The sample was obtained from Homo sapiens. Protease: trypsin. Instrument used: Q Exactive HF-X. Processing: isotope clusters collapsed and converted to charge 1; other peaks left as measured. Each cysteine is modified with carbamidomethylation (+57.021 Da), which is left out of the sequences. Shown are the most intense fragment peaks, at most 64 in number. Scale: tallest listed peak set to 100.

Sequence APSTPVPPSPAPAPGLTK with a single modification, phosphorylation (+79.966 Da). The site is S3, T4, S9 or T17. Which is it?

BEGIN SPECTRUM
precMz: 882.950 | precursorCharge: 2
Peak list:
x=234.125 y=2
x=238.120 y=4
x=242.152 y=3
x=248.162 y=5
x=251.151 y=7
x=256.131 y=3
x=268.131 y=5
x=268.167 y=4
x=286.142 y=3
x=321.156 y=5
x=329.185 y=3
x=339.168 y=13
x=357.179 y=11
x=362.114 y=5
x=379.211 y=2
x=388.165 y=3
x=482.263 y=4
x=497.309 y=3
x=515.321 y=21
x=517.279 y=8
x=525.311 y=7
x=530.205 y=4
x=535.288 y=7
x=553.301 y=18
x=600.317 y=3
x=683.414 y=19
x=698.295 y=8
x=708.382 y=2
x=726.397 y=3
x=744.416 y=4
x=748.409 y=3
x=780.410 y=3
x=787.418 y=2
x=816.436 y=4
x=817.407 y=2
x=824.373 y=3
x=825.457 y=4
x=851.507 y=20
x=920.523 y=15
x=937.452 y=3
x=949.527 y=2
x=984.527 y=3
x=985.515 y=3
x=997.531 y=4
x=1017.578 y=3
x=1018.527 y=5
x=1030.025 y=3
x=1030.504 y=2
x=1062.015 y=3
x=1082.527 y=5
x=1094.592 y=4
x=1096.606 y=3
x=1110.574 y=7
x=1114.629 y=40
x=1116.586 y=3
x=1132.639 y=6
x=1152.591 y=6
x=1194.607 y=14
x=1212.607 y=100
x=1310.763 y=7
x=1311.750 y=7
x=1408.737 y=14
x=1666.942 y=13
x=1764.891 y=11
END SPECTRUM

b6 at 553.301, y12 at 1212.607 and y14 at 1408.737: consistent with S9, not with T4. Supporting ion data: b6 at 553.301, y12 at 1212.607 and y14 at 1408.737. Fit: S9, not S3. The fragment evidence, y5 at 515.321, y7 at 683.414 and y9 at 851.507, agrees with S9 but not with T17. Position of the modification: S9. Written out: APSTPVPPS[+79.9663]PAPAPGLTK.

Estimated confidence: secure, 99%
Identified fragments: 238.120 is b3-18; 248.162 is y2; 256.131 is b3; 268.131 is int(PST-18); 268.167 is int(PGL); 286.142 is int(PST); 329.185 is a4; 339.168 is b4-18; 357.179 is b4; 362.114 is int(PPS[+79.9663]); 482.263 is int(PSTPV); 497.309 is y5-18; 515.321 is y5; 530.205 is int(PPS[+79.9663]PA); 535.288 is b6-18; 553.301 is b6; 683.414 is y7; 816.436 is b9-98; 851.507 is y9; 920.523 is y10-98; 984.527 is b11-98; 1017.578 is y11-98; 1114.629 is y12-98; 1194.607 is y12-18; 1212.607 is y12; 1310.763 is y14-98; 1408.737 is y14